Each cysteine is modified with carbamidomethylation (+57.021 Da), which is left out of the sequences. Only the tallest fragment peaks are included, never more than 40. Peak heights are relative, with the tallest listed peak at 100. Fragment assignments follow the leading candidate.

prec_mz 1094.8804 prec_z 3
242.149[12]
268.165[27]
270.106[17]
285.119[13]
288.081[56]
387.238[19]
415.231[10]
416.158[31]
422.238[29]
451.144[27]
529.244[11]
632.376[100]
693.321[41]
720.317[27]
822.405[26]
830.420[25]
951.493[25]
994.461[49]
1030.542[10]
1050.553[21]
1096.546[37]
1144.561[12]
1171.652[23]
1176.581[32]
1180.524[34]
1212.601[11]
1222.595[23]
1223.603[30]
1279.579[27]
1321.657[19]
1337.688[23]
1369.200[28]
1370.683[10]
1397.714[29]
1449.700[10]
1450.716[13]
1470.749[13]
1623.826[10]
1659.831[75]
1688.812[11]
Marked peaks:
y5(2+): 268.17
int(PLGF): 415.23
b4-H2O: 416.16
y4: 422.24
b5-H2O: 529.24
y6: 632.38
y9: 951.49
y21(2+): 1030.54
y10: 1050.55
y12: 1222.60
y12+i: 1223.60
y13: 1321.66
b28-H2O(2+): 1450.72
Rank 1: MSQSLPFM(ox)ERPAALDGTLVGDVGFDPLGFAK, probability 0.90
Molecular formula: C147H228N36O45S2; Calculated monoisotopic mass: 3281.6101 Da; Explained intensity: 33%; Backbone bonds with an ion: 8 of 30; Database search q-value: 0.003; Organism: Phaeodactylum tricornutum; Observed mass: 3281.619 Da; Order taken from the database: M1-R10, P11-L18, G20-D21, G23-D25, G28-K31

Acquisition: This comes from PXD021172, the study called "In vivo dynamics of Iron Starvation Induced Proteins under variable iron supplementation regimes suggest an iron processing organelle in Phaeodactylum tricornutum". The sample analysed here came from Phaeodactylum tricornutum. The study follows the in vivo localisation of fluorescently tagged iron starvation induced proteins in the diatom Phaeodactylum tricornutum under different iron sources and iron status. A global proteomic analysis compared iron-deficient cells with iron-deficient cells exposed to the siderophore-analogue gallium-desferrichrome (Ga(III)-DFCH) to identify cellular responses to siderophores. Sample conditions: material: cells. Enzymatic digestion was performed using trypsin. Which instrument? Q Exactive Plus.